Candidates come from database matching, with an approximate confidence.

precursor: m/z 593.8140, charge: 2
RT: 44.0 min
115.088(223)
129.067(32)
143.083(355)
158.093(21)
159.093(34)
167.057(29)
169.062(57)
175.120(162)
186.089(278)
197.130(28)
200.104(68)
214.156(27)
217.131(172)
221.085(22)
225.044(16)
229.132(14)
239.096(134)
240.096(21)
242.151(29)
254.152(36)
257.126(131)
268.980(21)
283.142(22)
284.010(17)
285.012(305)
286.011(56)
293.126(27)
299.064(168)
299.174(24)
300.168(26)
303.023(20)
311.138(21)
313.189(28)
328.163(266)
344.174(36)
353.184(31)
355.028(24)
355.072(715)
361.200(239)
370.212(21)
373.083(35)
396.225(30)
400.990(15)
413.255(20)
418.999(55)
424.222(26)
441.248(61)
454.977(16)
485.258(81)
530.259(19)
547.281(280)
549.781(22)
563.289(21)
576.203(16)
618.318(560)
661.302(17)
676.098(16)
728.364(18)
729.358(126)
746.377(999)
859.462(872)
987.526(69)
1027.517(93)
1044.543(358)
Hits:
- AAGQIQAWWR, firm
Chemical formula: C55H79N17O13 | Explained intensity: 71% | Backbone bonds with an ion: 8 of 9 | Protein match: IQ domain-containing protein F3 (IQCF3, P0C7M6) | Protein positions: 36-45 | Neutral mass: 1185.613 Da | Order not shown by the fragments: none
Fragment assignments: 115.088 (a2), 129.067 (AG internal), 143.083 (b2), 158.093 (y1-NH3), 159.093 (immonium W), 175.120 (y1), 186.089 (GQ internal), 200.104 (b3), 214.156 (QI-CO internal), 242.151 (QI internal), 257.126 (AGQ internal), 299.174 (GQI internal), 300.168 (a4), 311.138 (b4-NH3), 313.189 (IQA internal), 328.163 (b4), 344.174 (y2-NH3), 361.200 (y2), 370.212 (QIQ internal), 413.255 (a5), 424.222 (b5-NH3), 441.248 (b5), 530.259 (y3-NH3), 547.281 (y3), 549.781 (y9-NH3++), 618.318 (y4), 729.358 (y5-NH3), 746.377 (y5), 859.462 (y6), 987.526 (y7), 1027.517 (y8-NH3), 1044.543 (y8)

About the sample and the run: Organism: Homo sapiens. Cleaved with trypsin. The fragmentation method was HCD.